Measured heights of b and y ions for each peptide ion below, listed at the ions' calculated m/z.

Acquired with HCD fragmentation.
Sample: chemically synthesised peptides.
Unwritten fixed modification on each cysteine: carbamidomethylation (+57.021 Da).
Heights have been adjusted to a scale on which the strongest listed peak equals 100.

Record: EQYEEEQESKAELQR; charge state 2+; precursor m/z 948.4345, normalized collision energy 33
#1 (175.119 31) [y1]
#2 (258.108 100) [b2]
#3 (303.178 21) [y2]
#4 (416.262 48) [y3]
#5 (421.172 23) [b3]
#6 (544.788 6) [y9 2+]
#7 (545.304 43) [y4]
#8 (550.214 12) [b4]
#9 (609.310 9) [y10 2+]
#10 (616.341 84) [y5]
#11 (673.831 25) [y11 2+]
#12 (679.257 15) [b5]
#13 (738.352 26) [y12 2+]
#14 (744.436 37) [y6]
#15 (808.300 13) [b6]
#16 (819.884 72) [y13 2+]
#17 (831.468 99) [y7]
#18 (883.913 9) [y14 2+]
#19 (936.358 3) [b7]
#20 (960.511 79) [y8]
#21 (1065.401 3) [b8]
#22 (1088.569 78) [y9]
#23 (1217.612 72) [y10]
#24 (1346.655 61) [y11]
#25 (1351.565 2) [b11]
#26 (1475.697 35) [y12]
#27 (1480.607 3) [b12]
#28 (1638.761 21) [y13]

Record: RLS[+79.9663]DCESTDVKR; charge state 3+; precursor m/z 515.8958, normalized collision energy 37
#1 (175.119 53) [y1]
#2 (201.645 16) [y3 2+]
#3 (259.158 8) [y4 2+]
#4 (270.192 62) [b2]
#5 (303.214 32) [y2]
#6 (309.682 15) [y5 2+]
#7 (353.198 12) [y6 2+]
#8 (402.282 77) [y3]
#9 (497.735 2) [y8 2+]
#10 (517.309 88) [y4]
#11 (552.218 20) [b4]
#12 (618.357 81) [y5]
#13 (622.237 5) [b10 2+]
#14 (705.389 100) [y6]
#15 (712.248 23) [b5]
#16 (834.432 17) [y7]
#17 (841.291 14) [b6]
#18 (1144.398 1) [b9]

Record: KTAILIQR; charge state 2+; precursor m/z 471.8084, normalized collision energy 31
#1 (175.119 10) [y1]
#2 (230.150 6) [b2]
#3 (301.187 3) [b3]
#4 (303.178 5) [y2]
#5 (414.271 3) [b4]
#6 (416.262 14) [y3]
#7 (527.355 2) [b5]
#8 (529.346 35) [y4]
#9 (640.439 1) [b6]
#10 (642.430 25) [y5]
#11 (713.467 87) [y6]
#12 (814.515 100) [y7]

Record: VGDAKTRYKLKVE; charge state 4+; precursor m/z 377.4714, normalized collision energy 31
#1 (148.060 41) [y1]
#2 (157.097 4) [b2]
#3 (247.129 15) [y2]
#4 (272.124 8) [b3]
#5 (375.224 7) [y3]
#6 (378.221 4) [b10 3+]
#7 (388.908 4) [y9 3+]
#8 (412.587 65) [y10 3+]
#9 (420.919 12) [b11 3+]
#10 (450.930 20) [y11 3+]
#11 (468.287 3) [y7 2+]
#12 (469.937 100) [y12 3+]
#13 (488.308 6) [y4]
#14 (518.811 45) [y8 2+]
#15 (582.859 28) [y9 2+]
#16 (616.403 2) [y5]
#17 (618.377 28) [y10 2+]
#18 (630.875 10) [b11 2+]
#19 (675.891 2) [y11 2+]

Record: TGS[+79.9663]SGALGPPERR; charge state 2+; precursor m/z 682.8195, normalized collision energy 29
#1 (175.119 20) [y1]
#2 (331.220 42) [y2]
#3 (356.198 12) [y6 2+]
#4 (412.741 21) [y7 2+]
#5 (448.259 11) [y8 2+]
#6 (476.770 16) [y9 2+]
#7 (520.286 100) [y10 2+]
#8 (557.315 3) [y4]
#9 (603.785 23) [y11 2+]
#10 (654.368 18) [y5]
#11 (711.390 24) [y6]
#12 (824.474 7) [y7]

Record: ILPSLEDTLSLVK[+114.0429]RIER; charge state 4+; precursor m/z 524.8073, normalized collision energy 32
#1 (175.119 4) [y1]
#2 (227.175 20) [b2]
#3 (343.217 1) [y7 3+]
#4 (372.228 2) [y8 3+]
#5 (408.246 3) [y5 2+]
#6 (409.923 2) [y9 3+]
#7 (457.780 12) [y6 2+]
#8 (514.322 16) [y7 2+]
#9 (557.838 100) [y8 2+]
#10 (614.380 23) [y9 2+]
#11 (624.018 81) [y15 3+]
#12 (661.713 1) [y16 3+]
#13 (664.904 18) [y10 2+]
#14 (722.418 25) [y11 2+]
#15 (786.939 33) [y12 2+]
#16 (843.481 39) [y13 2+]
#17 (869.461 2) [b8]
#18 (886.997 62) [y14 2+]

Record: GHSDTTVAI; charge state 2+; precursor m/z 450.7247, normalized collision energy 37
#1 (132.102 100) [y1]
#2 (195.088 52) [b2]
#3 (203.139 55) [y2]
#4 (282.120 27) [b3]
#5 (397.147 19) [b4]
#6 (498.194 13) [b5]
#7 (599.242 37) [b6]
#8 (698.310 10) [b7]